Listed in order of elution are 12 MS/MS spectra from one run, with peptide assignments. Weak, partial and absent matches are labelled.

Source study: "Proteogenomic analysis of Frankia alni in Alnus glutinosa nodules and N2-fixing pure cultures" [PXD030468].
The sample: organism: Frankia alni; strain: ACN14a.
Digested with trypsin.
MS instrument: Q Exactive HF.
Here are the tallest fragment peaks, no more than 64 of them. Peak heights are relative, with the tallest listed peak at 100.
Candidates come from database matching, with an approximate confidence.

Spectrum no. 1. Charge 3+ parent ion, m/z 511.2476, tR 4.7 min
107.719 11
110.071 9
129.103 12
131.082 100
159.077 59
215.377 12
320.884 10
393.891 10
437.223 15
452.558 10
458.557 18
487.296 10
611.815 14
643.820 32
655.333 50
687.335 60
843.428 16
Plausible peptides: unassigned

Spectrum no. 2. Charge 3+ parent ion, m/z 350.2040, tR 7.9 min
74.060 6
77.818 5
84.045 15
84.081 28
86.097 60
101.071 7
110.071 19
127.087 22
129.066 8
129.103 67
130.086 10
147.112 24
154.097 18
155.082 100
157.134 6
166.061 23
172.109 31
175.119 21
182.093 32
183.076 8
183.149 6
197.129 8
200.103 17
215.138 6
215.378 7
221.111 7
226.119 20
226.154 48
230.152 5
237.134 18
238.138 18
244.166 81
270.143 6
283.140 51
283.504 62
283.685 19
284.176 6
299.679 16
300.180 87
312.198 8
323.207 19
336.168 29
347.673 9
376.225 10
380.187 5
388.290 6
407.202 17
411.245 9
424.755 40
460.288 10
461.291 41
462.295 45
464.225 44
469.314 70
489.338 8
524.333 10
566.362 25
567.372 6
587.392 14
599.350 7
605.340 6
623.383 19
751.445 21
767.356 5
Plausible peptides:
1. KPC[+57.0215]PPKPPK	tentative
Matched peaks:
74.060 6 y1(2+)
77.818 5 unassigned
84.045 15 unassigned
84.081 28 immonium K-NH3
86.097 60 unassigned
101.071 7 unassigned
110.071 19 unassigned
127.087 22 unassigned
129.066 8 unassigned
129.103 67 y1-H2O
130.086 10 y1-NH3
147.112 24 y1
154.097 18 unassigned
155.082 100 unassigned
157.134 6 unassigned
166.061 23 unassigned
172.109 31 unassigned
175.119 21 unassigned
182.093 32 unassigned
183.076 8 unassigned
183.149 6 unassigned
197.129 8 unassigned
200.103 17 unassigned
215.138 6 unassigned
215.378 7 unassigned
221.111 7 unassigned
226.119 20 unassigned
226.154 48 b2
230.152 5 unassigned
237.134 18 unassigned
238.138 18 unassigned
244.166 81 y2
270.143 6 unassigned
283.140 51 unassigned
283.504 62 unassigned
283.685 19 y5(2+)
284.176 6 unassigned
299.679 16 unassigned
300.180 87 unassigned
312.198 8 unassigned
323.207 19 y3-H2O
336.168 29 unassigned
347.673 9 unassigned
376.225 10 unassigned
380.187 5 unassigned
388.290 6 unassigned
407.202 17 unassigned
411.245 9 unassigned
424.755 40 unassigned
460.288 10 unassigned
461.291 41 unassigned
462.295 45 unassigned
464.225 44 unassigned
469.314 70 y4
489.338 8 unassigned
524.333 10 unassigned
566.362 25 y5
567.372 6 unassigned
587.392 14 unassigned
599.350 7 unassigned
605.340 6 unassigned
623.383 19 unassigned
751.445 21 unassigned
767.356 5 unassigned

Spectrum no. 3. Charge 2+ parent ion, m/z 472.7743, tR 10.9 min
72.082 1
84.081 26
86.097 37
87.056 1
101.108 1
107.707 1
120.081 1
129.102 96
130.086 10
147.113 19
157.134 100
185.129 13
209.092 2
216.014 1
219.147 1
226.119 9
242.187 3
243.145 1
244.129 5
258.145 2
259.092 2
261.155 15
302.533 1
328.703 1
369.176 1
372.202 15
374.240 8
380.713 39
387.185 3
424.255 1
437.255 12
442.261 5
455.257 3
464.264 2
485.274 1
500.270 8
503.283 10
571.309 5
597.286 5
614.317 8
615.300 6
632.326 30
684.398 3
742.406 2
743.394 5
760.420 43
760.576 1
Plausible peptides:
1. KEIAELNK	leaning
2. EKEIALNK	doubtful
The evidence is split between these peptides.
Matched peaks, taking the likeliest candidate:
72.082 1 unassigned
84.081 26 immonium K-NH3
86.097 37 immonium L/I
87.056 1 immonium N
101.108 1 a1
107.707 1 unassigned
120.081 1 unassigned
129.102 96 y1-H2O
130.086 10 y1-NH3
147.113 19 y1
157.134 100 unassigned
185.129 13 unassigned
209.092 2 unassigned
216.014 1 unassigned
219.147 1 unassigned
226.119 9 unassigned
242.187 3 unassigned
243.145 1 y2-H2O
244.129 5 y2-NH3
258.145 2 b2
259.092 2 unassigned
261.155 15 y2
302.533 1 unassigned
328.703 1 unassigned
369.176 1 unassigned
372.202 15 unassigned
374.240 8 y3
380.713 39 unassigned
387.185 3 unassigned
424.255 1 b4-H2O
437.255 12 unassigned
442.261 5 unassigned
455.257 3 unassigned
464.264 2 p-NH3(2+)
485.274 1 y4-H2O
500.270 8 unassigned
503.283 10 y4
571.309 5 b5
597.286 5 unassigned
614.317 8 unassigned
615.300 6 unassigned
632.326 30 unassigned
684.398 3 b6
742.406 2 unassigned
743.394 5 unassigned
760.420 43 unassigned
760.576 1 unassigned

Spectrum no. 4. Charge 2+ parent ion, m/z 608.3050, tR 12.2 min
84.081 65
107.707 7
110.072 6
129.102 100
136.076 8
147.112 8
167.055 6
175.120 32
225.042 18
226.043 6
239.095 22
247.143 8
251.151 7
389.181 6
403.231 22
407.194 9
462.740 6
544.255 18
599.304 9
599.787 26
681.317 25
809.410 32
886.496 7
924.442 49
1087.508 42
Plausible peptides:
1. KYDKYDVER	fairly confident
Formula: C54H82N14O18
Backbone bonds with an ion: 6 of 8
Matched peaks:
84.081 65 immonium K-NH3
107.707 7 unassigned
110.072 6 unassigned
129.102 100 unassigned
136.076 8 immonium Y
147.112 8 unassigned
167.055 6 unassigned
175.120 32 y1
225.042 18 unassigned
226.043 6 unassigned
239.095 22 unassigned
247.143 8 unassigned
251.151 7 unassigned
389.181 6 b3-H2O
403.231 22 y3
407.194 9 b3
462.740 6 unassigned
544.255 18 y8(2+)
599.304 9 p-H2O(2+)
599.787 26 p-NH3(2+)
681.317 25 y5
809.410 32 y6
886.496 7 unassigned
924.442 49 y7
1087.508 42 y8

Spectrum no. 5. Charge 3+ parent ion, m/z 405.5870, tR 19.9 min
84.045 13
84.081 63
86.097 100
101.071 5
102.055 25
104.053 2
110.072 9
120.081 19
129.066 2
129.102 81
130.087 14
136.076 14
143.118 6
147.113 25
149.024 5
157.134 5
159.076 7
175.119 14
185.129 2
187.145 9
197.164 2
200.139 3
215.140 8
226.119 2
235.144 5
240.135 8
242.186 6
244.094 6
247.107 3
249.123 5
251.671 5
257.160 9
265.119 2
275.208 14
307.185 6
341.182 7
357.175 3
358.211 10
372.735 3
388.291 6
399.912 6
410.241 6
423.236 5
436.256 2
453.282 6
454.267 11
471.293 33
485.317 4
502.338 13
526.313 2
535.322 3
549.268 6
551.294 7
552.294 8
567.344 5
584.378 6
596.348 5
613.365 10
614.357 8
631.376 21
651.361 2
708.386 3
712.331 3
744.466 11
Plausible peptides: unidentified

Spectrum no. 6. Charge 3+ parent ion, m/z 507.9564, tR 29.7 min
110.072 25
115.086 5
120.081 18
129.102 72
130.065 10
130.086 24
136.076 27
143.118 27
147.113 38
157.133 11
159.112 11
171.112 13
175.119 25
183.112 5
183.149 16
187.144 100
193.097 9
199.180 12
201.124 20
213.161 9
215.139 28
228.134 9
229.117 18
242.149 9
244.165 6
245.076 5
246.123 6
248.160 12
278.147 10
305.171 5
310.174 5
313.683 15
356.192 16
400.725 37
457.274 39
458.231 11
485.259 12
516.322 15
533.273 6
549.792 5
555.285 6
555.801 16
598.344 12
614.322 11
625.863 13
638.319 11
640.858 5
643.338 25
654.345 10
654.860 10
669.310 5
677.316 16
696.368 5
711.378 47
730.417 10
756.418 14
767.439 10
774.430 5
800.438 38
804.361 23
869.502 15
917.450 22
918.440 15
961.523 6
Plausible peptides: no peptide assigned

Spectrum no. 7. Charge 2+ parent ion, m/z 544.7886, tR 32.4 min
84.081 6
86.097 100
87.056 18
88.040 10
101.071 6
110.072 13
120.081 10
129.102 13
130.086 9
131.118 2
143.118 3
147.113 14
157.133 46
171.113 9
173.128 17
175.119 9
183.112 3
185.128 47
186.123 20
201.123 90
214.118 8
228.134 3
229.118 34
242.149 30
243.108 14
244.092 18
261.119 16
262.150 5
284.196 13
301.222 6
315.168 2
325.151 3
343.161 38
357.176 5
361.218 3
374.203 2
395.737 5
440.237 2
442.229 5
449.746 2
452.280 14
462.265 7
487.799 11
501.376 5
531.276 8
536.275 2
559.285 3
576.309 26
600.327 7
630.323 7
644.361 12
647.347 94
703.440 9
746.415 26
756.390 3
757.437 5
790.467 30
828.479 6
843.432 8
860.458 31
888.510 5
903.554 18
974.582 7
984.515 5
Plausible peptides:
1. NIDVANTVSR	confident
Formula: C44H77N15O17
Backbone bonds with an ion: 8 of 9
Matched peaks:
84.081 6 unassigned
86.097 100 immonium L/I
87.056 18 a1
88.040 10 immonium D
101.071 6 unassigned
110.072 13 unassigned
120.081 10 unassigned
129.102 13 unassigned
130.086 9 unassigned
131.118 2 unassigned
143.118 3 unassigned
147.113 14 unassigned
157.133 46 unassigned
171.113 9 unassigned
173.128 17 unassigned
175.119 9 y1
183.112 3 unassigned
185.128 47 unassigned
186.123 20 unassigned
201.123 90 unassigned
214.118 8 unassigned
228.134 3 b2
229.118 34 unassigned
242.149 30 unassigned
243.108 14 unassigned
244.092 18 unassigned
261.119 16 unassigned
262.150 5 y2
284.196 13 unassigned
301.222 6 unassigned
315.168 2 a3
325.151 3 b3-H2O
343.161 38 b3
357.176 5 unassigned
361.218 3 y3
374.203 2 unassigned
395.737 5 unassigned
440.237 2 unassigned
442.229 5 b4
449.746 2 unassigned
452.280 14 unassigned
462.265 7 y4
487.799 11 unassigned
501.376 5 unassigned
531.276 8 unassigned
536.275 2 p-NH3(2+)
559.285 3 y5-NH3
576.309 26 y5
600.327 7 unassigned
630.323 7 y6-NH3
644.361 12 unassigned
647.347 94 y6
703.440 9 unassigned
746.415 26 y7
756.390 3 unassigned
757.437 5 unassigned
790.467 30 unassigned
828.479 6 unassigned
843.432 8 y8-H2O
860.458 31 unassigned
888.510 5 unassigned
903.554 18 unassigned
974.582 7 unassigned
984.515 5 unassigned

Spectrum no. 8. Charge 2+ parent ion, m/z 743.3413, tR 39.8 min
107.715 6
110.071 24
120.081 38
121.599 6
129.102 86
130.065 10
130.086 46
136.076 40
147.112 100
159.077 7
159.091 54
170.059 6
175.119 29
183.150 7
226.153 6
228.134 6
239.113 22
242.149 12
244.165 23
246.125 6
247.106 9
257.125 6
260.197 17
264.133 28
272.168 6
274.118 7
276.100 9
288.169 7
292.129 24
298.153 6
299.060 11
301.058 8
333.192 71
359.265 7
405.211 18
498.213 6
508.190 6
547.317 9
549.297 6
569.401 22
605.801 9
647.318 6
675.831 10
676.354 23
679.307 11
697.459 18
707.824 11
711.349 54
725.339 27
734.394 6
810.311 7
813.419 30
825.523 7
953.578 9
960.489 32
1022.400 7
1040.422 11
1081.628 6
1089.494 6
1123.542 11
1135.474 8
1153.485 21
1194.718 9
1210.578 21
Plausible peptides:
1. AGM[+15.9949]SYFHETIWK	fairly confident
Formula: C69H96N16O19S
Backbone bonds with an ion: 11 of 11
Matched peaks:
107.715 6 unassigned
110.071 24 immonium H
120.081 38 immonium F
121.599 6 unassigned
129.102 86 y1-H2O
130.065 10 unassigned
130.086 46 y1-NH3
136.076 40 immonium Y
147.112 100 y1
159.077 7 unassigned
159.091 54 immonium W
170.059 6 unassigned
175.119 29 unassigned
183.150 7 unassigned
226.153 6 unassigned
228.134 6 unassigned
239.113 22 unassigned
242.149 12 unassigned
244.165 23 unassigned
246.125 6 unassigned
247.106 9 unassigned
257.125 6 unassigned
260.197 17 unassigned
264.133 28 unassigned
272.168 6 unassigned
274.118 7 unassigned
276.100 9 b3
288.169 7 unassigned
292.129 24 unassigned
298.153 6 unassigned
299.060 11 unassigned
301.058 8 unassigned
333.192 71 y2
359.265 7 unassigned
405.211 18 unassigned
498.213 6 unassigned
508.190 6 b5-H2O
547.317 9 y4
549.297 6 unassigned
569.401 22 unassigned
605.801 9 y9(2+)
647.318 6 unassigned
675.831 10 unassigned
676.354 23 y5
679.307 11 y10(2+)
697.459 18 unassigned
707.824 11 y11(2+)
711.349 54 unassigned
725.339 27 unassigned
734.394 6 unassigned
810.311 7 b7
813.419 30 y6
825.523 7 unassigned
953.578 9 unassigned
960.489 32 y7
1022.400 7 b9-H2O
1040.422 11 b9
1081.628 6 unassigned
1089.494 6 b10-CH4SO
1123.542 11 y8
1135.474 8 b10-H2O
1153.485 21 b10
1194.718 9 unassigned
1210.578 21 y9

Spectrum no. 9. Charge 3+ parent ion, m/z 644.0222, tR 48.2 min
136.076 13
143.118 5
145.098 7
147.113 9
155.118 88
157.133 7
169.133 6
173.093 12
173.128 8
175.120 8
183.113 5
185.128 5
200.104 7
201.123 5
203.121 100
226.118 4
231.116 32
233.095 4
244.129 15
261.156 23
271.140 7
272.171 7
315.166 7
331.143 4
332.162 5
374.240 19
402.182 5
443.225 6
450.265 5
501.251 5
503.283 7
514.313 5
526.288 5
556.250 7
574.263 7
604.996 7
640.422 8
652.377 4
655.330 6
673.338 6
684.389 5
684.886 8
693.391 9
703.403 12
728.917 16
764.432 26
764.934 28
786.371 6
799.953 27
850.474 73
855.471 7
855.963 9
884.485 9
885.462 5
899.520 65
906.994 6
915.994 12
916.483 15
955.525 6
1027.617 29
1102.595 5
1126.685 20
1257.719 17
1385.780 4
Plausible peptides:
1. VMTAAAQLVKPVSMELGGK	confident
Formula: C84H148N22O25S2
Backbone bonds with an ion: 11 of 18
Matched peaks:
136.076 13 unassigned
143.118 5 unassigned
145.098 7 internal TA-CO
147.113 9 y1
155.118 88 unassigned
157.133 7 unassigned
169.133 6 unassigned
173.093 12 internal TA
173.128 8 unassigned
175.120 8 unassigned
183.113 5 unassigned
185.128 5 unassigned
200.104 7 internal AQ
201.123 5 unassigned
203.121 100 a2
226.118 4 unassigned
231.116 32 b2
233.095 4 internal MT
244.129 15 y3-NH3
261.156 23 y3
271.140 7 internal AAQ
272.171 7 unassigned
315.166 7 internal TAAA
331.143 4 unassigned
332.162 5 b3
374.240 19 y4
402.182 5 unassigned
443.225 6 unassigned
450.265 5 unassigned
501.251 5 unassigned
503.283 7 y5
514.313 5 unassigned
526.288 5 unassigned
556.250 7 unassigned
574.263 7 unassigned
604.996 7 unassigned
640.422 8 unassigned
652.377 4 unassigned
655.330 6 unassigned
673.338 6 b7
684.389 5 y13-H2O(2+)
684.886 8 y13-NH3(2+)
693.391 9 y13(2+)
703.403 12 unassigned
728.917 16 y14(2+)
764.432 26 y15(2+)
764.934 28 y15(2+) 13C
786.371 6 unassigned
799.953 27 y16(2+)
850.474 73 y17(2+)
855.471 7 unassigned
855.963 9 unassigned
884.485 9 unassigned
885.462 5 unassigned
899.520 65 unassigned
906.994 6 y18-H2O(2+)
915.994 12 y18(2+)
916.483 15 unassigned
955.525 6 unassigned
1027.617 29 unassigned
1102.595 5 unassigned
1126.685 20 unassigned
1257.719 17 y12
1385.780 4 y13

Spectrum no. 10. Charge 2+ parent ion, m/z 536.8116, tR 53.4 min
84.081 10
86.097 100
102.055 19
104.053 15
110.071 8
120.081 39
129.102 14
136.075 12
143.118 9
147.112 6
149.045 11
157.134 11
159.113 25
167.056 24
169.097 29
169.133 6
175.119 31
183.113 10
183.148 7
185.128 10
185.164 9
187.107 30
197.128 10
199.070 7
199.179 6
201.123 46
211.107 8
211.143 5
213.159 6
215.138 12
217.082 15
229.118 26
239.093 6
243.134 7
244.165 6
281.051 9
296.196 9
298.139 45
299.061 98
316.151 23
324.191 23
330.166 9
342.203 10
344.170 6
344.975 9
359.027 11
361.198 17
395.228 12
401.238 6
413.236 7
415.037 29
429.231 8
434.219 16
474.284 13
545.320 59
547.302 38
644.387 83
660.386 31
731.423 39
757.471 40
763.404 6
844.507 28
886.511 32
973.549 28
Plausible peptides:
1. VSEIVALWR	tentative
2. VSEIVAIWR	tentative
The I/L forms fit the peaks equally well.
Matched peaks, taking the likeliest candidate:
84.081 10 unassigned
86.097 100 immonium L/I
102.055 19 immonium E
104.053 15 unassigned
110.071 8 unassigned
120.081 39 unassigned
129.102 14 unassigned
136.075 12 unassigned
143.118 9 unassigned
147.112 6 unassigned
149.045 11 unassigned
157.134 11 internal AL-CO
159.113 25 a2
167.056 24 unassigned
169.097 29 b2-H2O
169.133 6 unassigned
175.119 31 y1
183.113 10 unassigned
183.148 7 unassigned
185.128 10 internal AL
185.164 9 internal IV-CO
187.107 30 b2
197.128 10 unassigned
199.070 7 internal SE-H2O
199.179 6 unassigned
201.123 46 unassigned
211.107 8 unassigned
211.143 5 unassigned
213.159 6 internal IV
215.138 12 internal EI-CO
217.082 15 internal SE
229.118 26 unassigned
239.093 6 unassigned
243.134 7 internal EI
244.165 6 unassigned
281.051 9 unassigned
296.196 9 unassigned
298.139 45 b3-H2O
299.061 98 unassigned
316.151 23 b3
324.191 23 internal EIV-H2O
330.166 9 internal SEI
342.203 10 internal EIV
344.170 6 y2-NH3
344.975 9 unassigned
359.027 11 unassigned
361.198 17 y2
395.228 12 unassigned
401.238 6 a4
413.236 7 internal EIVA
415.037 29 unassigned
429.231 8 b4
434.219 16 unassigned
474.284 13 y3
545.320 59 y4
547.302 38 unassigned
644.387 83 y5
660.386 31 unassigned
731.423 39 unassigned
757.471 40 y6
763.404 6 unassigned
844.507 28 unassigned
886.511 32 y7
973.549 28 y8

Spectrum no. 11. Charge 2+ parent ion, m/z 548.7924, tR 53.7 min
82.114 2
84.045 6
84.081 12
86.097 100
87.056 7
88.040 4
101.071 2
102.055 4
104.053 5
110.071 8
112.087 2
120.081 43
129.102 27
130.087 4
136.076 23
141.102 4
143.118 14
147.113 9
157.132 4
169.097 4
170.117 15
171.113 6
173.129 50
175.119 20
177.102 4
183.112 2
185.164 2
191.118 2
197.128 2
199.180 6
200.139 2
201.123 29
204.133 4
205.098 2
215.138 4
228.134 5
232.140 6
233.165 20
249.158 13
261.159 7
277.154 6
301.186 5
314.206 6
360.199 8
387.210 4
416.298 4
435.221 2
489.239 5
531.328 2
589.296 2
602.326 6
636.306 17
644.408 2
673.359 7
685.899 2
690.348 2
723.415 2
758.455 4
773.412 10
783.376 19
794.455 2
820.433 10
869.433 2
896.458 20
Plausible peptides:
1. SILFFEGQR	tentative
2. SIIFFEGQR	tentative
The I/L forms fit the peaks equally well.
Matched peaks, taking the likeliest candidate:
82.114 2 unassigned
84.045 6 immonium E-H2O
84.081 12 unassigned
86.097 100 immonium L/I
87.056 7 unassigned
88.040 4 unassigned
101.071 2 immonium Q
102.055 4 immonium E
104.053 5 unassigned
110.071 8 unassigned
112.087 2 immonium R-NH3
120.081 43 immonium F
129.102 27 unassigned
130.087 4 unassigned
136.076 23 unassigned
141.102 4 unassigned
143.118 14 unassigned
147.113 9 unassigned
157.132 4 unassigned
169.097 4 unassigned
170.117 15 unassigned
171.113 6 unassigned
173.129 50 a2
175.119 20 y1
177.102 4 unassigned
183.112 2 b2-H2O
185.164 2 unassigned
191.118 2 unassigned
197.128 2 unassigned
199.180 6 unassigned
200.139 2 unassigned
201.123 29 b2
204.133 4 unassigned
205.098 2 unassigned
215.138 4 unassigned
228.134 5 unassigned
232.140 6 unassigned
233.165 20 internal LF-CO
249.158 13 unassigned
261.159 7 internal LF
277.154 6 unassigned
301.186 5 unassigned
314.206 6 b3
360.199 8 y3
387.210 4 unassigned
416.298 4 unassigned
435.221 2 unassigned
489.239 5 y4
531.328 2 unassigned
589.296 2 unassigned
602.326 6 unassigned
636.306 17 y5
644.408 2 unassigned
673.359 7 unassigned
685.899 2 unassigned
690.348 2 unassigned
723.415 2 unassigned
758.455 4 unassigned
773.412 10 unassigned
783.376 19 y6
794.455 2 unassigned
820.433 10 unassigned
869.433 2 unassigned
896.458 20 y7

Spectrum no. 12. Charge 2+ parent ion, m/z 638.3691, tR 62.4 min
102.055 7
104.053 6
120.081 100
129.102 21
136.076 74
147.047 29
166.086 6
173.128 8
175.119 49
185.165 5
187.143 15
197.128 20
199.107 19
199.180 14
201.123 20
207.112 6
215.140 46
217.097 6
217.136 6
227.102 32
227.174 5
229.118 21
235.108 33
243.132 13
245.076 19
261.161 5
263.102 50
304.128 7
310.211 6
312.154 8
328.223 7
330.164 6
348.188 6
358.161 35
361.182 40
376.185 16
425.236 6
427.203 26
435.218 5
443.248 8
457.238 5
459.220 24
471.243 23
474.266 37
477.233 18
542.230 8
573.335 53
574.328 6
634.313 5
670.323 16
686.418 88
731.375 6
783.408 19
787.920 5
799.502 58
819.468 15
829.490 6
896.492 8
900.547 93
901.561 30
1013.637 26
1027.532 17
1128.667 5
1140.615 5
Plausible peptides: unknown